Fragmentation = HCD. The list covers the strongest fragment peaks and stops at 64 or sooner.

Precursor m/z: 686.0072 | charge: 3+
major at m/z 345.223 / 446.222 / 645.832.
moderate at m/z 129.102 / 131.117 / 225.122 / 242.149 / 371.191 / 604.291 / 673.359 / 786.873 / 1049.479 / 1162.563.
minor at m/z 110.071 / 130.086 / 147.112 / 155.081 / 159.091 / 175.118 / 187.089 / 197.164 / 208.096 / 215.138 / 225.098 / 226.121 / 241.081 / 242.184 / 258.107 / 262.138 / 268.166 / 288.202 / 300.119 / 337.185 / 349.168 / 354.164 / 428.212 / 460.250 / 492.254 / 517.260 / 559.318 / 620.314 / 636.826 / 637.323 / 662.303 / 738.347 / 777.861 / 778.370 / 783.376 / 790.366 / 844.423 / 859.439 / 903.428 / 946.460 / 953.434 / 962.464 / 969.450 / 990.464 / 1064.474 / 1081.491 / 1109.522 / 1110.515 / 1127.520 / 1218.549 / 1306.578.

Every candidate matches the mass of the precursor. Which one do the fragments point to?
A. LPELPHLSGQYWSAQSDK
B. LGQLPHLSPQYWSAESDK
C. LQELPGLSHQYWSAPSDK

C, which is LQELPGLSHQYWSAPSDK. The b and y ions that match come to 3 for A, 3 for B and 14 for C.

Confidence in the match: 0.99
Ion assignments: 110.071 -> imm(H); 129.102 -> y1-H2O; 130.086 -> y1-NH3; 147.112 -> y1; 159.091 -> imm(W); 225.122 -> b2-NH3; 242.149 -> b2; 262.138 -> y2; 268.166 -> internal LPG; 300.119 -> internal PSD; 349.168 -> y3; 354.164 -> b3-NH3; 371.191 -> b3; 428.212 -> y4-H2O; 446.222 -> y4; 492.254 -> internal PGLSH; 517.260 -> y5; 604.291 -> y6; 620.314 -> internal PGLSHQ; 738.347 -> y13++; 777.861 -> y14-H2O++; 786.873 -> y14++; 790.366 -> y7; 953.434 -> y8; 1081.491 -> y9; 1218.549 -> y10